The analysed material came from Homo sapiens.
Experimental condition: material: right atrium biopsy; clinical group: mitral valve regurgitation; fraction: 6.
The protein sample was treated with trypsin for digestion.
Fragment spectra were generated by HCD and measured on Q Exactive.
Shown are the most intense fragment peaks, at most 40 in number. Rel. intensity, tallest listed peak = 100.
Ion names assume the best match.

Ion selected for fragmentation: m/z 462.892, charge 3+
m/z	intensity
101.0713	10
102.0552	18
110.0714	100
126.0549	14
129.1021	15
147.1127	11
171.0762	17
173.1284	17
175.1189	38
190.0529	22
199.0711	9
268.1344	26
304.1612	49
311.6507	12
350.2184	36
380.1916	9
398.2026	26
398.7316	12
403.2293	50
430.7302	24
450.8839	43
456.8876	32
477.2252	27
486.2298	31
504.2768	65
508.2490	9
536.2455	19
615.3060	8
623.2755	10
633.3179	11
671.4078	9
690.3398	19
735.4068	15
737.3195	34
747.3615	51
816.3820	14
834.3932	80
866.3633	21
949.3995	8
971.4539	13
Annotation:
| m/z | ion |
|---|---|
| 175.1189 | y1 +R |
| 304.1612 | y2 +E |
| 403.2293 | y3 +V |
| 504.2768 | y4 +T |
| 633.3179 | y5 +E |
| 690.3398 | y6 +G |
| 747.3615 | y7 +G |
| 834.3932 | y8 +S |
| 971.4539 | y9 +H |
| 486.2298 | y9++ |
| 615.3060 | y5-H2O |
| 816.3820 | y8-H2O |
| 477.2252 | y9-H2O++ |
| 199.0711 | b2-NH3 |
| 398.2026 | b4-H2O |
| 536.2455 | b5-NH3 |
| 268.1344 | b5-H2O++ |
| 623.2755 | b6-NH3 |
| 311.6507 | b6-H2O++ |
| 737.3195 | b8-NH3 |
| 866.3633 | b9-NH3 |
| 101.0713 | a1 |
| 456.8876 | prec-H2O+++ |
| 102.0552 | E immonium |
| 110.0714 | H immonium |
Best hit: QSSIHSGGETVER (very high, 99%)
Modifications: none | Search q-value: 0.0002 | Species: Homo sapiens